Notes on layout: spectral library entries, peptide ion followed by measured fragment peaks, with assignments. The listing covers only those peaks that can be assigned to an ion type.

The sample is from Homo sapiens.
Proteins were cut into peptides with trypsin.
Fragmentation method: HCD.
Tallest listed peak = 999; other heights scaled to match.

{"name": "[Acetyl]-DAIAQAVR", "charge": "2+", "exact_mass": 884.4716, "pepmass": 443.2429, "ms2": [
  {"m_z": 544.318, "intensity": 999, "ann": "y5+"},
  {"m_z": 229.081, "intensity": 483, "ann": "b2+"},
  {"m_z": 201.086, "intensity": 476, "ann": "a2+"},
  {"m_z": 657.402, "intensity": 318, "ann": "y6+"},
  {"m_z": 175.118, "intensity": 163, "ann": "y1+"},
  {"m_z": 473.282, "intensity": 155, "ann": "y4+"},
  {"m_z": 211.071, "intensity": 80, "ann": "b2-H2O+"},
  {"m_z": 345.223, "intensity": 66, "ann": "y3+"},
  {"m_z": 271.139, "intensity": 65, "ann": "int. AQA"},
  {"m_z": 328.197, "intensity": 52, "ann": "y3-NH3+"},
  {"m_z": 200.102, "intensity": 51, "ann": "int. AQ"},
  {"m_z": 314.170, "intensity": 42, "ann": "a3+"},
  {"m_z": 342.165, "intensity": 39, "ann": "b3+"},
  {"m_z": 158.092, "intensity": 37, "ann": "y1-NH3+"},
  {"m_z": 157.133, "intensity": 33, "ann": "int. AI-CO"},
  {"m_z": 257.161, "intensity": 29, "ann": "y2-NH3+"},
  {"m_z": 527.293, "intensity": 28, "ann": "y5-NH3+"},
  {"m_z": 456.251, "intensity": 28, "ann": "y4-NH3+"},
  {"m_z": 274.185, "intensity": 23, "ann": "y2+"},
  {"m_z": 185.128, "intensity": 19, "ann": "int. AI"},
  {"m_z": 455.273, "intensity": 18, "ann": "y4-H2O+"},
  {"m_z": 728.439, "intensity": 18, "ann": "y7+"},
  {"m_z": 171.112, "intensity": 17, "ann": "int. AV"},
  {"m_z": 370.206, "intensity": 13, "ann": "int. AQAV"},
  {"m_z": 313.185, "intensity": 13, "ann": "int. IAQ"},
  {"m_z": 324.155, "intensity": 13, "ann": "b3-H2O+"}
]}
Confidence: 0.99

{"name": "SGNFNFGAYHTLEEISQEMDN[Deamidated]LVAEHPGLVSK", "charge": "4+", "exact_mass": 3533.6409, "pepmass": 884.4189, "ms2": [
  {"m_z": 600.372, "intensity": 999, "ann": "y6+"},
  {"m_z": 937.510, "intensity": 815, "ann": "y9+"},
  {"m_z": 1036.579, "intensity": 729, "ann": "y10+"},
  {"m_z": 259.105, "intensity": 426, "ann": "b3+"},
  {"m_z": 737.432, "intensity": 371, "ann": "y7+"},
  {"m_z": 1264.690, "intensity": 291, "ann": "y12+"},
  {"m_z": 927.947, "intensity": 278, "ann": "y17++"},
  {"m_z": 575.336, "intensity": 278, "ann": "y11++"},
  {"m_z": 632.851, "intensity": 267, "ann": "y12++"},
  {"m_z": 345.141, "intensity": 261, "ann": "int. SQE"},
  {"m_z": 503.189, "intensity": 258, "ann": "b5-NH3+"},
  {"m_z": 1379.712, "intensity": 240, "ann": "y13+"},
  {"m_z": 755.882, "intensity": 238, "ann": "y14++"},
  {"m_z": 216.098, "intensity": 234, "ann": "int. SQ"},
  {"m_z": 518.793, "intensity": 220, "ann": "y10++"},
  {"m_z": 866.474, "intensity": 203, "ann": "y8+"},
  {"m_z": 1149.666, "intensity": 203, "ann": "y11+"},
  {"m_z": 234.145, "intensity": 195, "ann": "y2+"},
  {"m_z": 406.172, "intensity": 188, "ann": "b4+"},
  {"m_z": 262.119, "intensity": 174, "ann": "int. NF"},
  {"m_z": 378.178, "intensity": 167, "ann": "a4+"},
  {"m_z": 875.922, "intensity": 162, "ann": "y16-NH3++"},
  {"m_z": 120.081, "intensity": 148, "ann": "F immonium"},
  {"m_z": 145.061, "intensity": 143, "ann": "b2+"},
  {"m_z": 650.257, "intensity": 142, "ann": "b6-NH3+"},
  {"m_z": 690.368, "intensity": 140, "ann": "y13++"},
  {"m_z": 234.123, "intensity": 134, "ann": "int. NF-CO"},
  {"m_z": 1510.755, "intensity": 129, "ann": "y14+"},
  {"m_z": 469.258, "intensity": 124, "ann": "y9++"},
  {"m_z": 333.212, "intensity": 122, "ann": "y3+"},
  {"m_z": 784.346, "intensity": 117, "ann": "b14++"},
  {"m_z": 667.281, "intensity": 113, "ann": "b6+"},
  {"m_z": 110.072, "intensity": 107, "ann": "H immonium"},
  {"m_z": 201.123, "intensity": 107, "ann": "int. IS"},
  {"m_z": 775.835, "intensity": 106, "ann": "b14-NH3++"},
  {"m_z": 919.433, "intensity": 101, "ann": "y17-NH3++"},
  {"m_z": 811.392, "intensity": 99, "ann": "y15-H2O++"},
  {"m_z": 258.108, "intensity": 97, "ann": "int. QE"},
  {"m_z": 1309.598, "intensity": 84, "ann": "b12+"},
  {"m_z": 503.314, "intensity": 79, "ann": "y5+"},
  {"m_z": 520.215, "intensity": 78, "ann": "b5+"},
  {"m_z": 129.103, "intensity": 74, "ann": "y1-H2O+"},
  {"m_z": 582.361, "intensity": 73, "ann": "y6-H2O+"},
  {"m_z": 268.165, "intensity": 72, "ann": "int. PGL"}
]}
Confidence: 0.99